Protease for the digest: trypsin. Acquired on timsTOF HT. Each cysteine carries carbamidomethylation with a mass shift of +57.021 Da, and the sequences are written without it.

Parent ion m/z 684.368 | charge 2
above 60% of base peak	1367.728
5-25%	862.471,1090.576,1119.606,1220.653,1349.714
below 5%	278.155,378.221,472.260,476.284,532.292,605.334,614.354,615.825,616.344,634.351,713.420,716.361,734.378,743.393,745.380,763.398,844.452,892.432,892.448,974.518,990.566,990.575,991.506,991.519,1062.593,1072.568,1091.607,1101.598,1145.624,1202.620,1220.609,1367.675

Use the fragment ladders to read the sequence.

The precursor, m/z 684.368 with charge state 2+, has neutral mass 1366.721 Da.

y series, C-terminal residue first, counted from water plus a proton (19.018):
y2 278.155: +259.137 = a gap that could be K + M
y4 476.284: +198.129 = tentatively V + V
y5 605.334: +129.050 = E
y6 734.378: +129.044 = E
y7 862.471: +128.093 = K
y8 990.566: +128.095 = K
y9 1119.606: +129.040 = tentatively E
y10 1220.653: +101.047 = T
Mass difference, last y ion to MH+: 147.08 = F

b ladder from the N-terminus, baseline proton = 1.007:
b(n) 634.351: +633.344 = a stretch that the mass alone does not identify
b(n) 763.398: +129.047 = E
b(n) 892.448: +129.050 = E
b(n) 991.506: +99.058 = V
b(n) 1090.576: +99.070 = V
What remains between the final b ion and the whole peptide (MH+, less water)? 259.14 = a gap that could be K + M

Putting the steps together: FT[gap 129.040]KKEEVV[gap 259.137]. This is not a full sequence.

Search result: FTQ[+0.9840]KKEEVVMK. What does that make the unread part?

129.040 = Q[+0.9840] (calculated 129.043)
259.137 = MK (calculated 259.135)
The peptide's calculated mass is 1366.717 Da.

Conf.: confident, 99%
Fragment assignments: 278.155 [y2], 476.284 [y4], 605.334 [y5], 734.378 [y6], 862.471 [y7], 990.566 [y8], 1119.606 [y9], 1220.653 [y10], 634.351 [b5], 763.398 [b6], 892.448 [b7], 991.506 [b8], 1090.576 [b9], 716.361 [y6-H2O], 844.452 [y7-H2O], 1101.598 [y9-H2O], 616.344 [b5-H2O], 745.380 [b6-H2O], 1072.568 [b9-H2O], 1367.728 [parent]